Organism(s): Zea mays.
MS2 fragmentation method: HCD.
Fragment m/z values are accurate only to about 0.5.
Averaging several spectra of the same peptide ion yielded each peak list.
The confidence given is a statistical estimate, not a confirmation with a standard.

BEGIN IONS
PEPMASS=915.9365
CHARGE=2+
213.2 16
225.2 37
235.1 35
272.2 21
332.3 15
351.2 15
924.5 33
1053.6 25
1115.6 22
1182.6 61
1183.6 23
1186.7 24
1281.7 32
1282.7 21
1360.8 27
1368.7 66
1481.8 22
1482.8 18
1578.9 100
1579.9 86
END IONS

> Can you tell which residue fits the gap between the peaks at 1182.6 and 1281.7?
A difference of 99.1 is observed; it matches valine (V), residue mass 99.1.

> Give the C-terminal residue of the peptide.
Arginine (R)

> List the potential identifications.
DHPLSVEEWTSFLDR [confident]

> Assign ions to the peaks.
y7: 924.5
y8: 1053.6
y9: 1182.6
y10: 1281.7
y11: 1368.7
y12: 1481.8
y13: 1578.9
y2-H2O: 272.2
b2-H2O: 235.1
b3-H2O: 332.3
a2: 225.2
y9 iso1: 1183.6
y10 iso1: 1282.7
y12 iso1: 1482.8
y13 iso1: 1579.9

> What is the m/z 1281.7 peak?
m/z 1281.7 corresponds to y10, i.e. the last 10 residues (VEEWTSFLDR), charge 1+.

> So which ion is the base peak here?
m/z 1578.9 represents y13, namely the last 13 residues (PLSVEEWTSFLDR), charge 1+.

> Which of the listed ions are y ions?
y7, y8, y9, y10, y11, y12 and y13.